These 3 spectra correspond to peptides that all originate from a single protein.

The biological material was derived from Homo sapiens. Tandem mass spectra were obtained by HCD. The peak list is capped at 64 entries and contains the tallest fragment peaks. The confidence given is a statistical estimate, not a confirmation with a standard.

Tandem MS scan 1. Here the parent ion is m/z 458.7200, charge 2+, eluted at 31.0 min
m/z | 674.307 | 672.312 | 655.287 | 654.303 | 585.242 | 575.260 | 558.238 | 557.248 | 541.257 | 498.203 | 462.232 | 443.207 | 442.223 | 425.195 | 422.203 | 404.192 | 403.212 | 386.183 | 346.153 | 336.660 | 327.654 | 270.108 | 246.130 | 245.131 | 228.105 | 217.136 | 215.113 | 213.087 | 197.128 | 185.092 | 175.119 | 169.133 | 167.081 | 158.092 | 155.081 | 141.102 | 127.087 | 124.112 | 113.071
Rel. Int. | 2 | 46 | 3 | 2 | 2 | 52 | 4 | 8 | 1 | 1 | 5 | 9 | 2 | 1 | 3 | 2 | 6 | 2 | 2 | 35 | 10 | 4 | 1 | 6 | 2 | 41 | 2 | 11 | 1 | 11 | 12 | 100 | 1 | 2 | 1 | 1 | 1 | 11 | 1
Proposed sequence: LMPN(+0.98)GPMR, 0.98
Interpreted peaks: 175.119 [y1], 403.212 [y3], 575.260 [y5], 672.312 [y6], 336.660 [y6^2+], 245.131 [b2], 158.092 [y1-17], 386.183 [y3-17], 442.223 [y4-18], 443.207 [y4-17], 558.238 [y5-17], 655.287 [y6-17], 217.136 [a2], 127.087 [internal GP-28], 155.081 [internal GP], 185.092 [internal PN(+0.98)-28], 213.087 [internal PN(+0.98)], 270.108 [internal PN(+0.98)G], 498.203 [internal PN(+0.98)GPM]

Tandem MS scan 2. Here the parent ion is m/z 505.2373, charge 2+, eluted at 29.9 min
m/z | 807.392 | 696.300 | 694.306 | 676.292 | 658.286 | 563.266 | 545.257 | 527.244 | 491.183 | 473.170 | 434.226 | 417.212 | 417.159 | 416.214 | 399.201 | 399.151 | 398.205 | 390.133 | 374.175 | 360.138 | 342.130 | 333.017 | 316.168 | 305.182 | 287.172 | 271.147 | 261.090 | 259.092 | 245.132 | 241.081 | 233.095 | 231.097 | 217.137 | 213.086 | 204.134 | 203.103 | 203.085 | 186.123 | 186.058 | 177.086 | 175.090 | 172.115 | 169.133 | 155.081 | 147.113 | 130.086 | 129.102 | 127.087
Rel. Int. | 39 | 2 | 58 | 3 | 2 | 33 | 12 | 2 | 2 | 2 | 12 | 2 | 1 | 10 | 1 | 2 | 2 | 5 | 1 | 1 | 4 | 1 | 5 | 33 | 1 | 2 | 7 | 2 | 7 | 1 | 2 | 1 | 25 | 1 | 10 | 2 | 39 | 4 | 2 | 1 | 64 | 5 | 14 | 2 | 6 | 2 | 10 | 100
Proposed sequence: AMIMEETGK, 0.99
Interpreted peaks: 147.113 [y1], 204.134 [y2], 305.182 [y3], 434.226 [y4], 563.266 [y5], 694.306 [y6], 807.392 [y7], 203.085 [b2], 316.168 [b3], 129.102 [y1-18], 130.086 [y1-17], 186.123 [y2-18], 287.172 [y3-18], 416.214 [y4-18], 545.257 [y5-18], 676.292 [y6-18], 175.090 [a2], 203.103 [internal ET-28], 213.086 [internal ET-18], 217.137 [internal MI-28], 231.097 [internal ET], 233.095 [internal ME-28], 241.081 [internal EE-18], 245.132 [internal MI], 259.092 [internal EE], 261.090 [internal ME], 342.130 [internal EET-18], 360.138 [internal EET], 374.175 [internal IME], 390.133 [internal MEE], 417.159 [internal EETG], 491.183 [internal MEET]

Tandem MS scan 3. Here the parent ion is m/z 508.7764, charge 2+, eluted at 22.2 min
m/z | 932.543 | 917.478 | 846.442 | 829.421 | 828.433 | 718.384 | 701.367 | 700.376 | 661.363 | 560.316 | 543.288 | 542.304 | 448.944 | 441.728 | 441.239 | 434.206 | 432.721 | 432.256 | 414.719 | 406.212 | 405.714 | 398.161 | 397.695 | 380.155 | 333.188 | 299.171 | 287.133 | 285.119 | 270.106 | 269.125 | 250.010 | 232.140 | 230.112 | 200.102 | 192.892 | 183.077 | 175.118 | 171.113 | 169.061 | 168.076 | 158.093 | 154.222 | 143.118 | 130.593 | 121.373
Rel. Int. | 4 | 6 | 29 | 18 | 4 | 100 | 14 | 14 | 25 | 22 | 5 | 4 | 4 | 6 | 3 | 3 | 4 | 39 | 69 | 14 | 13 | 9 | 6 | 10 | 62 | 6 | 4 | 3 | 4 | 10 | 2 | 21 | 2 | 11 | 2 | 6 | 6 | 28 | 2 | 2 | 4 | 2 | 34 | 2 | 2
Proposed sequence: VAQGTQVTGR, 0.99
Interpreted peaks: 175.118 [y1], 232.140 [y2], 333.188 [y3], 432.256 [y4], 560.316 [y5], 661.363 [y6], 718.384 [y7], 846.442 [y8], 917.478 [y9], 171.113 [b2], 299.171 [b3], 158.093 [y1-17], 542.304 [y5-18], 543.288 [y5-17], 700.376 [y7-18], 828.433 [y8-18], 829.421 [y8-17], 414.719 [y8-18^2+], 143.118 [a2], 200.102 [internal AQ], 230.112 [internal TQ], 269.125 [internal QGT-18], 287.133 [internal QGT]

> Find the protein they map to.
Proliferation-associated protein 2G4 (PA2G4, Q9UQ80).

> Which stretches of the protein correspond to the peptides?
AMIMEETGK (54-62), VAQGTQVTGR (129-138), LMPNGPMR (325-332).

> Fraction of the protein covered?
Coverage = 27/394 residues = 7%.